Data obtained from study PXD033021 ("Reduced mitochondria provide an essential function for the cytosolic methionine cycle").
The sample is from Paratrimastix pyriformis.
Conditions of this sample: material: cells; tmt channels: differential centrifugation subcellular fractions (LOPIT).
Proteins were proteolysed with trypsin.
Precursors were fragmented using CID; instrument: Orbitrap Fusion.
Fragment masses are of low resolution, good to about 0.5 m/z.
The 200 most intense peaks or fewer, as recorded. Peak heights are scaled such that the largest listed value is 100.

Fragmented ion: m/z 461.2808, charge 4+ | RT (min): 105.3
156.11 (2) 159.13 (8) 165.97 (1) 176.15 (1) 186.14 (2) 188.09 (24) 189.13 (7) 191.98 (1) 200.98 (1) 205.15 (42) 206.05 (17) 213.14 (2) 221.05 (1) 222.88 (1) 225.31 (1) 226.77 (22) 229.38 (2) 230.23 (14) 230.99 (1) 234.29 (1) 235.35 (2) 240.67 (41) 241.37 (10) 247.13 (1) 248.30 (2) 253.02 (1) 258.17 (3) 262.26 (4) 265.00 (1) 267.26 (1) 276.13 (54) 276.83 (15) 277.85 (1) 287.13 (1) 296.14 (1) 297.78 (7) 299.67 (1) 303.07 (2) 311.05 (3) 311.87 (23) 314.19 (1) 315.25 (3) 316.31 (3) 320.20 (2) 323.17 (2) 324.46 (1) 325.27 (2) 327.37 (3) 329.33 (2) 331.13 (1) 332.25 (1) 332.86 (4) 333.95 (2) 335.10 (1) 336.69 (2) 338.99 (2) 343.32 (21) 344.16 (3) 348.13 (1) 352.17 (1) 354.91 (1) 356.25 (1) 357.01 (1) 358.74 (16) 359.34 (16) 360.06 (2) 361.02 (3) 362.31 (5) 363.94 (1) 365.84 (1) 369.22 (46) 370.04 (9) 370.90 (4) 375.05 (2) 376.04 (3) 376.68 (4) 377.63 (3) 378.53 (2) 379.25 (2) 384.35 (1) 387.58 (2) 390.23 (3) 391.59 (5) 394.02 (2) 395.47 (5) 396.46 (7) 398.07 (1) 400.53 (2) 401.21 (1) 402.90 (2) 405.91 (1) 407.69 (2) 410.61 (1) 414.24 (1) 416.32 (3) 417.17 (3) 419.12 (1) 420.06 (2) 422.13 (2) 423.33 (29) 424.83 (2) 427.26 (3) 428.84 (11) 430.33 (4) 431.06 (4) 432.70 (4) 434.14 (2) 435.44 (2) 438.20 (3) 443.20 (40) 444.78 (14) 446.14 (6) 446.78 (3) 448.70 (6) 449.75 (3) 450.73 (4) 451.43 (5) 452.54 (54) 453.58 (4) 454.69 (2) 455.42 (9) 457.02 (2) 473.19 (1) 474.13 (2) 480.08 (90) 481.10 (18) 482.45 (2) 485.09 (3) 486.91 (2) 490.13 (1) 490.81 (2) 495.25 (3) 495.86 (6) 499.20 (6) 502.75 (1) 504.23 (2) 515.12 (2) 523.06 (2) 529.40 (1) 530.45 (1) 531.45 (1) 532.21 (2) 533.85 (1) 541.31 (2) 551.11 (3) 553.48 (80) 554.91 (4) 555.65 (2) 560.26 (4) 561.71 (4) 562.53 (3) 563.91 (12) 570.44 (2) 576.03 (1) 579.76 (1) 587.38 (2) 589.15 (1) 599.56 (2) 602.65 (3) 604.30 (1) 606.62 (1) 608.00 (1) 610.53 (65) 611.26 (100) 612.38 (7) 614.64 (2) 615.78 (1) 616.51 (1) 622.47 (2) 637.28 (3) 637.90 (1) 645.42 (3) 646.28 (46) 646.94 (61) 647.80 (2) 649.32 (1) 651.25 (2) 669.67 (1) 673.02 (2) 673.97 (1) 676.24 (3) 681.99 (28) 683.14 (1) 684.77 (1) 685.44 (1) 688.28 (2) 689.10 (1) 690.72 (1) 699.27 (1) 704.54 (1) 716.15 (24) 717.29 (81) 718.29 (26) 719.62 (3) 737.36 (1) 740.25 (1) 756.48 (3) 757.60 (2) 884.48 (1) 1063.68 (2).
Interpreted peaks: 240.67 = b2++, 276.13 = b3++, 311.87 = b4++, 343.32 = b1, 358.74 = y4++, 369.22 = b5++ or y7+++, 376.04 = y1, 423.33 = y5++, 443.20 = b6++, 480.08 = b2 or y6++, 551.11 = b3, 553.48 = y7++, 563.91 = b8++, 611.26 = y8++, 645.42 = y3, 646.28 = y9++, 681.99 = y10++, 716.15 = y4
Match: [+229.1629]-LHAADFLEALRK[+229.1629]
Confidence: 99%
Modified residues: a TMT 6/10/11-plex tag on the N-terminus and a TMT 6/10/11-plex tag on K12 | Calculated mass: 1841.0929 Da | Precursor mass error: +0.6 ppm | Explained intensity: 43% | Bonds covered: 10 of 11 | Protein's organism: Paratrimastix pyriformis | Precursor neutral mass: 1841.094 Da | Residues whose order the peaks leave open: L10-R11